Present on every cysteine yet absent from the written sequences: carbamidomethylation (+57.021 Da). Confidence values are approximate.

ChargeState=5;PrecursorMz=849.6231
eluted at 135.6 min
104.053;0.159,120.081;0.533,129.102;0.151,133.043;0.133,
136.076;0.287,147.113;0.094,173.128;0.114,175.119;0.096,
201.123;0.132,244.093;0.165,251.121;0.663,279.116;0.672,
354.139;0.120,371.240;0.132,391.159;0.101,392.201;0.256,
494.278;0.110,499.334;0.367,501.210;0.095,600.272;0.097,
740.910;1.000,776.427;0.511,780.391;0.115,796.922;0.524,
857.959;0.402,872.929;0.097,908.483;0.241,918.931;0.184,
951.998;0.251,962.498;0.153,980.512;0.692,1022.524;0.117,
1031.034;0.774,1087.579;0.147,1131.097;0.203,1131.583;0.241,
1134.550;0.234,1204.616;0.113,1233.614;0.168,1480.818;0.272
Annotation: 175.119 [y1]; 371.240 [y3]; 499.334 [y4]; 1480.818 [y13]; 740.910 [y13++]; 494.278 [y13+++]; 776.427 [y14++]; 857.959 [y15++]; 908.483 [y16++]; 951.998 [y17++]; 980.512 [y18++]; 1031.034 [y19++]; 1087.579 [y20++]; 1131.097 [y21++]; 1204.616 [y22++]; 279.116 [b2]; 392.201 [b3]; 962.498 [b8]; 1134.550 [b10]; 1233.614 [b11]; 918.931 [b16++]; 1022.524 [y19-NH3++]; 251.121 [a2]; 173.128 [internal SL-CO]; 201.123 [internal SL]; 244.093 [internal NE]; 391.159 [internal NEF]; 104.053 [imm(M)]; 120.081 [imm(F)]; 133.043 [imm(C(cam))]; 136.076 [imm(Y)]
Possible peptides:
1. MFIIDKVDGDVCSLNEFSITGSTYAPEGEVLKNDKPVR: strong
PTMs: only the fixed ones | Calculated mass: 4243.0817 Da | Precursor mass error: -0.6 ppm | Bonds covered: 18 of 37 | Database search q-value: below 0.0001 | Source protein: Sarcoplasmic/endoplasmic reticulum calcium ATPase 1 (Atp2a1, Q8R429) | Residues: 366-403 | Organism: Mus musculus | Residues whose order the peaks leave open: M1-F2, I4-D8, G9-D10, C12-E16, P26-D34, P36-V37

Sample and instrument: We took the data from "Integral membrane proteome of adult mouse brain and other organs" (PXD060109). Sample from Mus musculus. Digestion enzyme: trypsin.